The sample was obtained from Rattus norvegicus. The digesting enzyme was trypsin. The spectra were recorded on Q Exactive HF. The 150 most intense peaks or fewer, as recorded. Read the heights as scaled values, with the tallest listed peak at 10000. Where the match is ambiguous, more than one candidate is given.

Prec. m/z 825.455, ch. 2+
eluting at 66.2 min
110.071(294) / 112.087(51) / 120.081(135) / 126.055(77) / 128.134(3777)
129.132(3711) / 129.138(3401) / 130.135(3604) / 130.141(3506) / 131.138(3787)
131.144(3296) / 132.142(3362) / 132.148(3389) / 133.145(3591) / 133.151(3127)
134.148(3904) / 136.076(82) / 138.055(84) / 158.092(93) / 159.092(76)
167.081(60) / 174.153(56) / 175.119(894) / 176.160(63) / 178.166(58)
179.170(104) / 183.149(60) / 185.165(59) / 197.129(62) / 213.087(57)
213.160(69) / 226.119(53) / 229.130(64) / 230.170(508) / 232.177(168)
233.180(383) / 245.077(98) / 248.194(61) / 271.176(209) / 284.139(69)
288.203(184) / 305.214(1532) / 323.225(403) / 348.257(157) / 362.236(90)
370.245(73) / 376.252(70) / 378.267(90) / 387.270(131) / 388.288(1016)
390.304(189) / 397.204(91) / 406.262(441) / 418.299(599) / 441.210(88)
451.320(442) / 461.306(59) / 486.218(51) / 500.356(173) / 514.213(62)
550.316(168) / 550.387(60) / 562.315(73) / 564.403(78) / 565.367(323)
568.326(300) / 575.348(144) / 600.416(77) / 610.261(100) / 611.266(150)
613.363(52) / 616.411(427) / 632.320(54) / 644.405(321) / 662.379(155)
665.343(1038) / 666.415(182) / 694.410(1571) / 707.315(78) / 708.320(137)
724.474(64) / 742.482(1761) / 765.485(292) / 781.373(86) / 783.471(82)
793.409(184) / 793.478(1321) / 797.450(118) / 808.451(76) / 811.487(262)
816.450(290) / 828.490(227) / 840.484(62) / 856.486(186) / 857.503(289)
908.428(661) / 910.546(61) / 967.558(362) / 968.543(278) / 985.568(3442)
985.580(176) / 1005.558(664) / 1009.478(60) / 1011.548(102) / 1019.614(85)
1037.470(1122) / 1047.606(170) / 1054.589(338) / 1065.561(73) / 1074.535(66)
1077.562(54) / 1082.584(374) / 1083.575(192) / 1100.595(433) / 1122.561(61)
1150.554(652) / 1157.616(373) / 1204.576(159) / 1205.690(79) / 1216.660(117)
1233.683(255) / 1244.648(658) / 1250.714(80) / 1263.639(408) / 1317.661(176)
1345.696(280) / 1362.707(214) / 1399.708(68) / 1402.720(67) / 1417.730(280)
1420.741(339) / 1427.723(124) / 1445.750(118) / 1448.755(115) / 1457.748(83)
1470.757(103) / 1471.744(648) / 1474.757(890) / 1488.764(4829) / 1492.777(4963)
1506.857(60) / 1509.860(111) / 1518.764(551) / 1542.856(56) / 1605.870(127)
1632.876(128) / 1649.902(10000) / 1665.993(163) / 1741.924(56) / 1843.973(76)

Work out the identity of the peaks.
y1 175.119, y2 288.203, y3 387.270, y4 500.356, y6 742.482, y7 857.503, y8 985.568, y9 1100.595, y10 1157.616, y11 1244.648, b1 406.262, b3 550.316, b4 665.343, b5 793.409, b6 908.428, b7 1037.470, b8 1150.554, b9 1263.639, b10 1362.707, y1-NH3 158.092, y2-NH3 271.176, y3-NH3 370.245, y6-H2O 724.474, y7-NH3 840.484, y8-H2O 967.558, y8-NH3 968.543, y9-H2O 1082.584, a1 378.267, a7 1009.478, a8 1122.561, precursor-H2O++ 816.450, precursor 1649.902, internal QDEI 486.218, imm R-NH3 112.087, whole tag 305.214, reporter ion 128.134, reporter ion 129.132, reporter ion 129.138, reporter ion 130.135, reporter ion 130.141, reporter ion 131.138, reporter ion 131.144, reporter ion 132.142, reporter ion 132.148, reporter ion 133.145, reporter ion 133.151, reporter ion 134.148

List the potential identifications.
[TMTpro]-TSGN[Deamidated]QDEILVIR (99%)